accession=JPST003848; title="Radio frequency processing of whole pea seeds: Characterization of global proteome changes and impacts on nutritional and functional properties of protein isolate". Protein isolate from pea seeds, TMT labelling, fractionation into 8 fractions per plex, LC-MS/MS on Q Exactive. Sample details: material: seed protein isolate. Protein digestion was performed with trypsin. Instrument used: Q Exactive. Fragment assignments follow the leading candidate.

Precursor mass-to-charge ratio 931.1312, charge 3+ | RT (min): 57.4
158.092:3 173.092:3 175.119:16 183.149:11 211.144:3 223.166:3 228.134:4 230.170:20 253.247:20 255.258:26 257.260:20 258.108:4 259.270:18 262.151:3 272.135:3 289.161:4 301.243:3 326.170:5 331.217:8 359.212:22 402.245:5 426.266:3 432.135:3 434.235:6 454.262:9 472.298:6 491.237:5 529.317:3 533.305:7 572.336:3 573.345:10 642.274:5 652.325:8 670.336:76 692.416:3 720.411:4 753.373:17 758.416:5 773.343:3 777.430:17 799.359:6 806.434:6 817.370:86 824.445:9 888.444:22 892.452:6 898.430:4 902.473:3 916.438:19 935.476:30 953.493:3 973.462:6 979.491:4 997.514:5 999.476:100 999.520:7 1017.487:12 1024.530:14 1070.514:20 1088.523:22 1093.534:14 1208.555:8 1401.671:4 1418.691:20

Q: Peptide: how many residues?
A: Length: 24 residues.

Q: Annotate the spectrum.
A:
175.12 y1
262.15 y2
434.24 y4
533.31 y5
777.43 y7
892.45 y8
979.49 y9
1093.53 y10
1208.56 y11
1418.69 y13
454.26 b2
670.34 b4
817.37 b5
916.44 b6
1017.49 b7
1088.52 b8
158.09 y1-NH3
1401.67 y13-NH3
652.33 b4-H2O
753.37 b5-CH4SO
799.36 b5-H2O
898.43 b6-H2O
953.49 b7-CH4SO
999.48 b7-H2O
1024.53 b8-CH4SO
1070.51 b8-H2O
426.27 a2
888.44 a6
173.09 int TA
183.15 int PI-CO
211.14 int PI
326.17 int PID
432.14 int DNSD
642.27 int PIDNSD
230.17 cleaved tag

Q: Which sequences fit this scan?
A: [+229.1629]-SHTDM[+15.9949]VTAIATPIDNSDMIVTASR
Estimated confidence: 99%